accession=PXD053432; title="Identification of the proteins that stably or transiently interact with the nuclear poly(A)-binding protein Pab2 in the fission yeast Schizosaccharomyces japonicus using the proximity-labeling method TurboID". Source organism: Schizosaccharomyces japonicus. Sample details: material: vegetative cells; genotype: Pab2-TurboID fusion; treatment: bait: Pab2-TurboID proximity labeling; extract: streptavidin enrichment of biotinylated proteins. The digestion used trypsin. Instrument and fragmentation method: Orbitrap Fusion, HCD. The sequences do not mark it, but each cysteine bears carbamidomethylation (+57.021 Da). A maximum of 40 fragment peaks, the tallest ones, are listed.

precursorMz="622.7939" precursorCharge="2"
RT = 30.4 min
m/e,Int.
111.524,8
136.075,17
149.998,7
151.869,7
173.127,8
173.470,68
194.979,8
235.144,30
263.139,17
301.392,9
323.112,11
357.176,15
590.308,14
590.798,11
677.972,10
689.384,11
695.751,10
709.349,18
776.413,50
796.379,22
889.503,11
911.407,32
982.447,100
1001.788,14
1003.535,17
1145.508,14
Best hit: VYADSEEYLR
Conf.: 0.99
Modifications: none
Calculated mass: 1243.5721 Da
Error: +0.9 ppm
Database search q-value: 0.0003
Source protein: Histidine-containing response regulator phosphotransferase Mpr1 (mpr1, T0TB60)
Organism: Schizosaccharomyces japonicus
Residues the ladder does not order: E6-R10
Peak labels: 982.447 is y8; 911.407 is y7; 235.144 is a2; 796.379 is y6; 709.349 is y5; 136.075 is Imm-Y; 263.139 is b2; 1145.508 is y9